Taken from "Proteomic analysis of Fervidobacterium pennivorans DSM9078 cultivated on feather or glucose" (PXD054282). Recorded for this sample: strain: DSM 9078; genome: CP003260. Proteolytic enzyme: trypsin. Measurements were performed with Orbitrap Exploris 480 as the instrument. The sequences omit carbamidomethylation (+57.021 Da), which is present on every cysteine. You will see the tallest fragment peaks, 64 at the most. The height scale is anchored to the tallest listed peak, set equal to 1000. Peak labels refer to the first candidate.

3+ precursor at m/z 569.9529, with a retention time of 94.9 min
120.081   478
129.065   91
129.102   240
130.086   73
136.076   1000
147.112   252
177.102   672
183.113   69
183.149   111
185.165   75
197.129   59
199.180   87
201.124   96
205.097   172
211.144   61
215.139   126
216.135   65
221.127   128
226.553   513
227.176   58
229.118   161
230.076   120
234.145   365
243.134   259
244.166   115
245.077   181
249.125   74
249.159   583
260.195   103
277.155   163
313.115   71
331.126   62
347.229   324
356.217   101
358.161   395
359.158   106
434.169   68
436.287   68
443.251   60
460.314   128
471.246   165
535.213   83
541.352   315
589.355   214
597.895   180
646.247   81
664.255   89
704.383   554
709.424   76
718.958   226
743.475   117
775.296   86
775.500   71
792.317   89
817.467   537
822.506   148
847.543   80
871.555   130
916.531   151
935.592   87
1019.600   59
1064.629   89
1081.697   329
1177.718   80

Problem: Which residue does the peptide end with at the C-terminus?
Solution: Residue: lysine (K).

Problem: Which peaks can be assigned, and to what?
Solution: 147.112 [y1 +K]; 234.145 [y2 +S]; 347.229 [y3 +I]; 460.314 [y4 +I]; 589.355 [y5 +E]; 704.383 [y6 +D]; 817.467 [y7 +L]; 916.531 [y8 +V]; 205.097 [b2 +GF]; 434.169 [b4 +ND]; 535.213 [b5 +T]; 664.255 [b6 +E]; 792.317 [b7 +Q]; 129.102 [y1-H2O]; 130.086 [y1-NH3]; 216.135 [y2-H2O]; 646.247 [b6-H2O]; 775.296 [b7-NH3]; 177.102 [a2]; 313.115 [internal NDT-H2O]; 331.126 [internal NDT]; 356.217 [internal EII]; 358.161 [internal LDE]; 359.158 [internal TEQ]; 443.251 [internal EIIS]; 471.246 [internal LDEI]; 120.081 [immonium F]

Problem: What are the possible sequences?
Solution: GFNDTEQVLDEIISK
Confidence: very strong